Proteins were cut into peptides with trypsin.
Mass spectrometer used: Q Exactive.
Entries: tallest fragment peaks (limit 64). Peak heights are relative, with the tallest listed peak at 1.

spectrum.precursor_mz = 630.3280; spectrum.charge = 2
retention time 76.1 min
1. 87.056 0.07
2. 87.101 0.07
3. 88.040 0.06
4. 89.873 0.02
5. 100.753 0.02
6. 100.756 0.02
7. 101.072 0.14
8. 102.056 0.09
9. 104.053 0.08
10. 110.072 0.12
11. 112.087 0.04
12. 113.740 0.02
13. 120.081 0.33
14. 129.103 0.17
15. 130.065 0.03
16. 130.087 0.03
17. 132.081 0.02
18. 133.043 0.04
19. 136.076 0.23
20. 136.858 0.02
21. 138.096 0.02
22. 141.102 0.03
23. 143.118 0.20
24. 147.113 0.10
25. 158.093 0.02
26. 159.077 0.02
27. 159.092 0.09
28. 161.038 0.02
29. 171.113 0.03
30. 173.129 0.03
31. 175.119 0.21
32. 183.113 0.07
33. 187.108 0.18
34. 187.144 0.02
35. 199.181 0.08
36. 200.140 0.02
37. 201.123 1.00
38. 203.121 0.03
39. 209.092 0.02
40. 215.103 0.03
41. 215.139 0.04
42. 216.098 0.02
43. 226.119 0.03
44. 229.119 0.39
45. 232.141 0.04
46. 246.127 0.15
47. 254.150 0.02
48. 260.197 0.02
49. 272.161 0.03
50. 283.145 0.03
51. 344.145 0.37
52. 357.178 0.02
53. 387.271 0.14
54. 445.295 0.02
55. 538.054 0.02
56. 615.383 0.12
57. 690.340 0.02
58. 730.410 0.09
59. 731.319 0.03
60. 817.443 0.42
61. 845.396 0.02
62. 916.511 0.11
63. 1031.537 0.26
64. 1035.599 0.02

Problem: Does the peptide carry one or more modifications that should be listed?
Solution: No, none.

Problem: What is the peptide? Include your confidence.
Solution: {"DLDVSDIDLVR": "99%"}

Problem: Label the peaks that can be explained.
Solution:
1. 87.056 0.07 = none
2. 87.101 0.07 = none
3. 88.040 0.06 = a1
4. 89.873 0.02 = none
5. 100.753 0.02 = none
6. 100.756 0.02 = none
7. 101.072 0.14 = none
8. 102.056 0.09 = none
9. 104.053 0.08 = none
10. 110.072 0.12 = none
11. 112.087 0.04 = imm R-NH3
12. 113.740 0.02 = none
13. 120.081 0.33 = none
14. 129.103 0.17 = none
15. 130.065 0.03 = none
16. 130.087 0.03 = none
17. 132.081 0.02 = none
18. 133.043 0.04 = none
19. 136.076 0.23 = none
20. 136.858 0.02 = none
21. 138.096 0.02 = none
22. 141.102 0.03 = none
23. 143.118 0.20 = none
24. 147.113 0.10 = none
25. 158.093 0.02 = y1-NH3
26. 159.077 0.02 = none
27. 159.092 0.09 = none
28. 161.038 0.02 = none
29. 171.113 0.03 = none
30. 173.129 0.03 = none
31. 175.119 0.21 = y1
32. 183.113 0.07 = none
33. 187.108 0.18 = int VS
34. 187.144 0.02 = none
35. 199.181 0.08 = none
36. 200.140 0.02 = none
37. 201.123 1.00 = a2
38. 203.121 0.03 = none
39. 209.092 0.02 = none
40. 215.103 0.03 = int DV
41. 215.139 0.04 = none
42. 216.098 0.02 = none
43. 226.119 0.03 = none
44. 229.119 0.39 = b2
45. 232.141 0.04 = none
46. 246.127 0.15 = none
47. 254.150 0.02 = none
48. 260.197 0.02 = none
49. 272.161 0.03 = none
50. 283.145 0.03 = none
51. 344.145 0.37 = b3
52. 357.178 0.02 = none
53. 387.271 0.14 = y3
54. 445.295 0.02 = none
55. 538.054 0.02 = none
56. 615.383 0.12 = y5
57. 690.340 0.02 = none
58. 730.410 0.09 = y6
59. 731.319 0.03 = none
60. 817.443 0.42 = y7
61. 845.396 0.02 = none
62. 916.511 0.11 = y8
63. 1031.537 0.26 = y9
64. 1035.599 0.02 = none